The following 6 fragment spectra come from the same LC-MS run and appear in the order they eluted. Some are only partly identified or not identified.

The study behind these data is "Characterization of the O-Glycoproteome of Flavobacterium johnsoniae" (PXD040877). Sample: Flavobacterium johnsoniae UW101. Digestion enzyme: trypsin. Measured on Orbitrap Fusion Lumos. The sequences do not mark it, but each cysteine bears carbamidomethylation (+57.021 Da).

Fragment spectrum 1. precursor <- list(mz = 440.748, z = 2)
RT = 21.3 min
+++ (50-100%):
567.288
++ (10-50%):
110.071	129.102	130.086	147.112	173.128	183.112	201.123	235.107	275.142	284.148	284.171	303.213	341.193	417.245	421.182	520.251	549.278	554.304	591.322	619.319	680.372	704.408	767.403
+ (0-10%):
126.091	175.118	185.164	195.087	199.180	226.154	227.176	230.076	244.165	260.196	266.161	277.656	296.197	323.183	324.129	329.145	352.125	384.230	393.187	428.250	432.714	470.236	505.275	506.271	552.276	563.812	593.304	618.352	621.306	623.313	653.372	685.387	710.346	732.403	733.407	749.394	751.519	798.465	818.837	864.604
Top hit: ISLPEGHK (prob. 99%)
Intensity explained: 59%; Protein's organism: Flavobacterium johnsoniae; Stretches of unproven order: none
Annotation: [(147.11, "y1+"), (284.17, "y2+"), (341.19, "y3+"), (470.24, "y4+"), (567.29, "y5+"), (284.15, "y5++"), (680.37, "y6+"), (767.40, "y7+"), (201.12, "b2+"), (129.10, "y1-H2O+"), (130.09, "y1-NH3+"), (266.16, "y2-H2O+"), (323.18, "y3-H2O+"), (549.28, "y5-H2O+"), (275.14, "y5-H2O++"), (749.39, "y7-H2O+"), (183.11, "b2-H2O+"), (296.20, "b3-H2O+"), (173.13, "a2+"), (195.09, "int GH"), (324.13, "int EGH"), (421.18, "int PEGH"), (110.07, "immonium H")]

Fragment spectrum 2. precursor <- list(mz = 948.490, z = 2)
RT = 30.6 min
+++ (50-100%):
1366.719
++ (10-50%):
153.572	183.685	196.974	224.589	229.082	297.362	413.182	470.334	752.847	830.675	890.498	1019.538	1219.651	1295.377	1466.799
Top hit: TGNSAVFSLESNAETLKK (prob. 60%); else other (prob. 40%)
Annotation: [(890.50, "y8+"), (1019.54, "y9+"), (1219.65, "y11+"), (1366.72, "y12+"), (413.18, "b5-H2O+")]

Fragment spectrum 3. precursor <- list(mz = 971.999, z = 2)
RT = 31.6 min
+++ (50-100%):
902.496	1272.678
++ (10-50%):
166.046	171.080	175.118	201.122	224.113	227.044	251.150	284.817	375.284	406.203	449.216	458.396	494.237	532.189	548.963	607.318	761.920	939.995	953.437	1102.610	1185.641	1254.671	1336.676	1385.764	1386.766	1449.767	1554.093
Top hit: EVQHLSM[+15.9949]SIPTSIVTER (prob. 90%)
Intensity explained: 69%; Protein's organism: Flavobacterium johnsoniae; Stretches of unproven order: E1-H4, S6-M7, S8-I9, P10-E16
Annotation: [(175.12, "y1+"), (902.50, "y8+"), (1102.61, "y10+"), (1336.68, "y12+"), (1449.77, "y13+"), (494.24, "b4+"), (607.32, "b5+"), (1185.64, "y11-CH4SO+"), (1272.68, "y12-CH4SO+"), (1385.76, "y13-CH4SO+"), (201.12, "a2+"), (940.00, "prec-CH4SO++"), (1386.77, "y13-CH4SO+ 13C")]

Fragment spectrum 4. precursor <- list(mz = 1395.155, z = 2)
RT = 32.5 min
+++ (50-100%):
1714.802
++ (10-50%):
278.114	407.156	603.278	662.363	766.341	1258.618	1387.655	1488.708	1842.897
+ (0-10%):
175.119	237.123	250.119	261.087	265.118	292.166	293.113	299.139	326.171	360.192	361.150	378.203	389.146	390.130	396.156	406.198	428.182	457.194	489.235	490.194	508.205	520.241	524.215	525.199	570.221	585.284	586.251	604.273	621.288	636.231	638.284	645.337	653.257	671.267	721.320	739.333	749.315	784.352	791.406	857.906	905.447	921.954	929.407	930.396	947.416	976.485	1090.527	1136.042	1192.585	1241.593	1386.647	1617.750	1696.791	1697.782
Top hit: NYEITYYKPETEPANANEPNYIR (prob. 99%)
Intensity explained: 83%; Protein's organism: Flavobacterium johnsoniae; Stretches of unproven order: N1-Y2, P13-A14, P19-I22
Annotation: [(175.12, "y1+"), (662.36, "y5+"), (791.41, "y6+"), (905.45, "y7+"), (976.49, "y8+"), (1090.53, "y9+"), (1258.62, "y11+"), (1387.66, "y12+"), (1488.71, "y13+"), (1617.75, "y14+"), (1714.80, "y15+"), (857.91, "y15++"), (1842.90, "y16+"), (921.95, "y16++"), (278.11, "b2+"), (407.16, "b3+"), (520.24, "b4+"), (621.29, "b5+"), (784.35, "b6+"), (947.42, "b7+"), (645.34, "y5-NH3+"), (1241.59, "y11-NH3+"), (1696.79, "y15-H2O+"), (1697.78, "y15-NH3+"), (261.09, "b2-NH3+"), (389.15, "b3-H2O+"), (390.13, "b3-NH3+"), (603.28, "b5-H2O+"), (929.41, "b7-H2O+"), (930.40, "b7-NH3+"), (250.12, "a2+"), (1386.65, "prec-NH3++"), (237.12, "int TY-CO"), (265.12, "int TY"), (292.17, "int YK"), (293.11, "int YE"), (360.19, "int ITY-H2O"), (378.20, "int ITY"), (406.20, "int YEI"), (428.18, "int TYY"), (457.19, "int PETE")]

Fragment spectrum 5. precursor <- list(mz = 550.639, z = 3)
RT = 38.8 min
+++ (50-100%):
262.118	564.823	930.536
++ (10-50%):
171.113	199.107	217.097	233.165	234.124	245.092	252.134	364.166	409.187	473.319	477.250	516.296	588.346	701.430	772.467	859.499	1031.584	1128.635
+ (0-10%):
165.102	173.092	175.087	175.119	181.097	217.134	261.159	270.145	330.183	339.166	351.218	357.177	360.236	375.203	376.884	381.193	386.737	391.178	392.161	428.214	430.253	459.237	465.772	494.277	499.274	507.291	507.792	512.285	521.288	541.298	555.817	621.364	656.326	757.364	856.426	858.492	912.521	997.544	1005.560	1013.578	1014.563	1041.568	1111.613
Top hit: FNFIPTASALDIGKR (prob. 99%)
Intensity explained: 86%; Protein's organism: Flavobacterium johnsoniae; Stretches of unproven order: F1-N2, G13-K14
Annotation: [(175.12, "y1+"), (360.24, "y3+"), (473.32, "y4+"), (588.35, "y5+"), (701.43, "y6+"), (351.22, "y6++"), (772.47, "y7+"), (386.74, "y7++"), (859.50, "y8+"), (430.25, "y8++"), (930.54, "y9+"), (465.77, "y9++"), (1031.58, "y10+"), (516.30, "y10++"), (1128.64, "y11+"), (564.82, "y11++"), (621.36, "y12++"), (262.12, "b2+"), (409.19, "b3+"), (912.52, "y9-H2O+"), (1013.58, "y10-H2O+"), (1014.56, "y10-NH3+"), (507.29, "y10-H2O++"), (1111.61, "y11-NH3+"), (555.82, "y11-H2O++"), (245.09, "b2-NH3+"), (391.18, "b3-H2O+"), (392.16, "b3-NH3+"), (234.12, "a2+"), (381.19, "a3+"), (171.11, "int IG"), (173.09, "int TA"), (181.10, "int PT-H2O"), (199.11, "int PT"), (233.17, "int FI-CO"), (252.13, "int PTA-H2O"), (261.16, "int FI"), (270.15, "int PTA"), (357.18, "int PTAS"), (375.20, "int NFI"), (428.21, "int PTASA"), (541.30, "int PTASAL"), (507.79, "y10-H2O++ 13C")]

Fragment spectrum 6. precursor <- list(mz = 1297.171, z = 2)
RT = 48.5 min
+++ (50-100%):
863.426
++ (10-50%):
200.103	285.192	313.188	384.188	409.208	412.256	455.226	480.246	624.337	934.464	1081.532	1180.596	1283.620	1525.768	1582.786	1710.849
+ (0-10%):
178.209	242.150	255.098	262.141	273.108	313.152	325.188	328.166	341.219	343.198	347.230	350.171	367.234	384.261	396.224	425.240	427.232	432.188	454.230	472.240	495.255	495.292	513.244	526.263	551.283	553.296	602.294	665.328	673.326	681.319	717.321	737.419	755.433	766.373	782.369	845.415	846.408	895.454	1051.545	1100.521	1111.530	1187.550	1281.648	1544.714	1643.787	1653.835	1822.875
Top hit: AAGLVETLQGAGPFTVFAPTNAAFDK (prob. 99%)
Intensity explained: 75%; Protein's organism: Flavobacterium johnsoniae; Stretches of unproven order: A1-G3, E6-L8, P13-F14, D25-K26
Annotation: [(262.14, "y2+"), (409.21, "y3+"), (480.25, "y4+"), (551.28, "y5+"), (665.33, "y6+"), (766.37, "y7+"), (863.43, "y8+"), (934.46, "y9+"), (1081.53, "y10+"), (1180.60, "y11+"), (1281.65, "y12+"), (1525.77, "y14+"), (1582.79, "y15+"), (1653.84, "y16+"), (1710.85, "y17+"), (200.10, "b3+"), (313.19, "b4+"), (412.26, "b5+"), (755.43, "b8+"), (845.42, "y8-H2O+"), (624.34, "b7-H2O+"), (737.42, "b8-H2O+"), (1051.55, "b12-NH3+"), (285.19, "a4+"), (384.26, "a5+"), (242.15, "int LQ"), (313.15, "int PTN"), (325.19, "int TLQ-H2O"), (341.22, "int AGLV"), (343.20, "int TLQ"), (384.19, "int APTN"), (455.23, "int PTNAA"), (472.24, "int ETLQ"), (602.29, "int PTNAAF")]
Probable co-eluting peptide: LTGGSFTVDMTSLTATDLTGEYQGK, charge 2, m/z 1297.12; its peaks: y4+ 495.26, y6+ 681.32, y7+ 782.37, y8+ 895.45, y10+ 1111.53, y12+ 1283.62